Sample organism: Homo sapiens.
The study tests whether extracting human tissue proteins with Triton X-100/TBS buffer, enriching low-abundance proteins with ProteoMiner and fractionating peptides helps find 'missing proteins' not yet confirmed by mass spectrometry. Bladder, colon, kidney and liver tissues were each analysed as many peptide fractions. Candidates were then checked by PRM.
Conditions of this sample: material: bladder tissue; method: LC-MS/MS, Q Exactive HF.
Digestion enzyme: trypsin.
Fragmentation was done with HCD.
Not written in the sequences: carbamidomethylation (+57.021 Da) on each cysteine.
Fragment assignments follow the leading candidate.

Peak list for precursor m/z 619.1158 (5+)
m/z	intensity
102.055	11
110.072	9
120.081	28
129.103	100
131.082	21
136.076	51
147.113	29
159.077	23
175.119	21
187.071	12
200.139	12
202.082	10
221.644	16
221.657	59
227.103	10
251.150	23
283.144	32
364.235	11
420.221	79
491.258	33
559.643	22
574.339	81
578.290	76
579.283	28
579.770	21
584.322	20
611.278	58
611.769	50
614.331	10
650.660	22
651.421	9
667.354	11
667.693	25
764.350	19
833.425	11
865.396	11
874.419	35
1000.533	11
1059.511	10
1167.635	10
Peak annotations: y4 420.221, y6 578.290, y5 491.258, b19(3+)+i 667.693, b16(3+) 559.643, y1 175.119, b12(2+) 584.322, y8 764.350, b2 200.139, y9 865.396, b19(3+) 667.354, b19(2+) 1000.533, Imm-E 102.055, b12 1167.635
Putative peptide: AKAEKPPLSASSPQQRPPEPETGESAGTSR with an M+1 precursor
How sure: fairly confident
Modifications: none | Chemical formula: C129H212N40O48 | Bonds covered: 10 of 29 | Protein match: TSC22 domain family protein 4 (TSC22D4, Q9Y3Q8) | Residues: 179-208 | Observed mass: 3090.543 Da (M+1 peak)